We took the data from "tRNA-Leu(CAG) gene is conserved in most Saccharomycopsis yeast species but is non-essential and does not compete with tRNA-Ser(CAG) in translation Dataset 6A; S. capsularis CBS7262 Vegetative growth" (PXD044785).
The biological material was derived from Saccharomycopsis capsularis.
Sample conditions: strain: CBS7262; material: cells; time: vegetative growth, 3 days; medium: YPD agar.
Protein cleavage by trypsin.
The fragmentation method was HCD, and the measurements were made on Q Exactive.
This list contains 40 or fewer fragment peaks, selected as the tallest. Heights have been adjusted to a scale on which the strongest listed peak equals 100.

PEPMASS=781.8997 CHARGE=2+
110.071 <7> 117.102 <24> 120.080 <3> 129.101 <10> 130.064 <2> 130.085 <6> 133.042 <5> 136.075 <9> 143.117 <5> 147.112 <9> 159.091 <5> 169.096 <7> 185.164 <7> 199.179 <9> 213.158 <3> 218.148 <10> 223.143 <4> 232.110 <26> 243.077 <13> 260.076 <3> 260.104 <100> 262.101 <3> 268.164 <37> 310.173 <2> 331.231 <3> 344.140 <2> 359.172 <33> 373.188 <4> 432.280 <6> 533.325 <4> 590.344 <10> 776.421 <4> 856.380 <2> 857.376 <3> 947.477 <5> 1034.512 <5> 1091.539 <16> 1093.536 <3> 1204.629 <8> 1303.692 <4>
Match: VC[+57.0215]VIGSGNWGTTIAK (99%)
PTMs: carbamidomethylation on C2 | Molecular formula: C68H111N19O21S | Theoretical neutral mass: 1561.7923 Da | Matched intensity: 67% | Backbone bonds with an ion: 12 of 14 | Source protein: Glycerol-3-phosphate dehydrogenase [NAD(+)] (DASC09_022750, A0AAV5QKB5) | Protein positions: 34-48 | Precursor neutral mass: 1561.785 Da
Annotation:
- 147.112: y1
- 218.148: y2
- 331.231: y3
- 432.280: y4
- 533.325: y5
- 590.344: y6
- 776.421: y7
- 947.477: y9
- 1034.512: y10
- 1091.539: y11
- 1204.629: y12
- 1303.692: y13
- 260.104: b2
- 359.172: b3
- 129.101: y1-H2O
- 130.085: y1-NH3
- 232.110: a2
- 185.164: int VI-CO
- 213.158: int VI
- 373.188: int C[+57.0215]VI
- 133.042: imm C(cam)
- 159.091: imm W